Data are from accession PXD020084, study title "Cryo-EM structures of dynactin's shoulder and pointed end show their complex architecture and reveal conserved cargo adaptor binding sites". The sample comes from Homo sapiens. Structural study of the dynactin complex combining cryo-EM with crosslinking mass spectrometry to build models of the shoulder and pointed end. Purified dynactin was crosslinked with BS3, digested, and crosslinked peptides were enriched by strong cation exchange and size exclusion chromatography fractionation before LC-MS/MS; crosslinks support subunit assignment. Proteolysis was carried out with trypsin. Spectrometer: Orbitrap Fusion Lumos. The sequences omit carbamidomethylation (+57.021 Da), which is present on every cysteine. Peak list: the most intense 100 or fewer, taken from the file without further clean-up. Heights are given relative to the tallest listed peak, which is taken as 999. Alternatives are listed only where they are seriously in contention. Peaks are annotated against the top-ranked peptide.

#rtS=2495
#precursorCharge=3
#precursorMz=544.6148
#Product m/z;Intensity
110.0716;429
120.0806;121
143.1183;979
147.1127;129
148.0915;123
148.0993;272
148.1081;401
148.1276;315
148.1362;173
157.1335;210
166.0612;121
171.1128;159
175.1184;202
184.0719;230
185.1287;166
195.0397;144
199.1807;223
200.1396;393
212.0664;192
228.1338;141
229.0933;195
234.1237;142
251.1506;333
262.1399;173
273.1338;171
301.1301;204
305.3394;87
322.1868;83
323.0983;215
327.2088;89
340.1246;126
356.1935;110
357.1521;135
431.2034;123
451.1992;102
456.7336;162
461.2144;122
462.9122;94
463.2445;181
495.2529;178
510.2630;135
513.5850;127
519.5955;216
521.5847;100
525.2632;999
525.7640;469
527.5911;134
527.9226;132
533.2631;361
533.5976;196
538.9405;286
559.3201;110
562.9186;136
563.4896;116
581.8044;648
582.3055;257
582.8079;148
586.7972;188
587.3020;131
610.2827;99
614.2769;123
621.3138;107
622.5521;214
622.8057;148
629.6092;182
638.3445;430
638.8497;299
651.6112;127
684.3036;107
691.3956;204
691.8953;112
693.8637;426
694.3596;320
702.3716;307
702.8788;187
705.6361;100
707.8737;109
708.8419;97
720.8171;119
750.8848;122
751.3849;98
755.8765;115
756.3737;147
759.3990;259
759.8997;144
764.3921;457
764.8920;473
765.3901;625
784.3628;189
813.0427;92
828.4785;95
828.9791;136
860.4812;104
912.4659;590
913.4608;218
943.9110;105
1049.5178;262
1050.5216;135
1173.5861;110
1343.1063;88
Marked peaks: 525.2632 -> y8++, 581.8044 -> y9++, 765.3901 -> y6, 912.4659 -> y7, 525.7640 -> y8++ M+1, 638.3445 -> y10++, 110.0716 -> imm. H, 693.8637 -> y11-NH3++, 694.3596 -> y11-NH3++ M+1, 702.3716 -> y11++, 638.8497 -> y10++ M+1, 538.9405 -> prec-NH3+++, 1049.5178 -> y8, 759.3990 -> y12++, 582.3055 -> y9++ M+1, 229.0933 -> b2, 212.0664 -> b2-NH3, 702.8788 -> y11++ M+1, 262.1399 -> y2, 456.7336 -> y7++, 582.8079 -> y9++ M+2, 759.8997 -> y12++ M+1, 357.1521 -> b3, 1050.5216 -> y8 M+1, 147.1127 -> y1, 340.1246 -> b3-NH3, 750.8848 -> y12-NH3++, 120.0806 -> imm. F, 356.1935 -> internal NQL, 751.3849 -> y12-NH3++ M+1
Best candidate: NNQLLHFAFREDK (prob. 99%)
Modifications: none
Chemical formula: C73H110N22O21
Calculated monoisotopic mass: 1630.8216 Da
Matched intensity: 41%
Observed mass: 1630.823 Da